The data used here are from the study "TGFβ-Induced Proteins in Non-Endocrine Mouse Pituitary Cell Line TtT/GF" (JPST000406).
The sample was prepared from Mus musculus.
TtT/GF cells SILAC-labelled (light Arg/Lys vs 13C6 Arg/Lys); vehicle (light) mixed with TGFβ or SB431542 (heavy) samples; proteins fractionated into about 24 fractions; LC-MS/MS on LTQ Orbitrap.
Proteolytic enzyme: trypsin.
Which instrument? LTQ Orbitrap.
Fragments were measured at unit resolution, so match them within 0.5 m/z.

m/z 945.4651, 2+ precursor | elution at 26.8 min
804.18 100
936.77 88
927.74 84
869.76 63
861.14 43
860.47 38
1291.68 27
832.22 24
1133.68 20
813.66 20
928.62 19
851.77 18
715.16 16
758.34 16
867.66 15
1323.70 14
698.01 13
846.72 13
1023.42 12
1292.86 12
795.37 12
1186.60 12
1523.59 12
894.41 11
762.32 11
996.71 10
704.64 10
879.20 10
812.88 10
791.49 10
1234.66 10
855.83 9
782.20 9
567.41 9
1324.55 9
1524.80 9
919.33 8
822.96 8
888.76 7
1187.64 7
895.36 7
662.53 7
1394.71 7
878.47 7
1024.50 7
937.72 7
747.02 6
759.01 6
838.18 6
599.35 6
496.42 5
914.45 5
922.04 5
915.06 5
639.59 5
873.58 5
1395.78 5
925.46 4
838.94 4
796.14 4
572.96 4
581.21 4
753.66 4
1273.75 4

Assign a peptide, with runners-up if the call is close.
LNFSHGTHEYHAETIK[Label:13C(6)]
Est. probability: 99%
Close rivals: -

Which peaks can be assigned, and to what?
496.42: y4 | 567.41: y5 | 581.21: b5-H2O | 599.35: b5 | 698.01: b12²⁺ | 704.64: y6 | 715.16: y12²⁺ | 758.34: y13²⁺ | 812.88: b14²⁺ | 832.22: y14²⁺ | 860.47: b15-H2O²⁺ | 867.66: y7 | 869.76: b15²⁺ | 894.41: b8 | 895.36: b8 M+1 | 936.77: prec-H2O²⁺ | 996.71: y8 | 1023.42: b9 | 1024.50: b9 M+1 | 1133.68: y9 | 1186.60: b10 | 1187.64: b10 M+1 | 1234.66: y10 | 1273.75: y11-H2O | 1291.68: y11 | 1292.86: y11 M+1 | 1323.70: b11 | 1324.55: b11 M+1 | 1394.71: b12 | 1395.78: b12 M+1 | 1523.59: b13

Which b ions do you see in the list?
b5, b8, b9, b10, b11, b12, b13, b14 and b15.

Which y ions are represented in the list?
y4, y5, y6, y7, y8, y9, y10, y11, y12, y13 and y14.

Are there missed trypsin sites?
None were missed.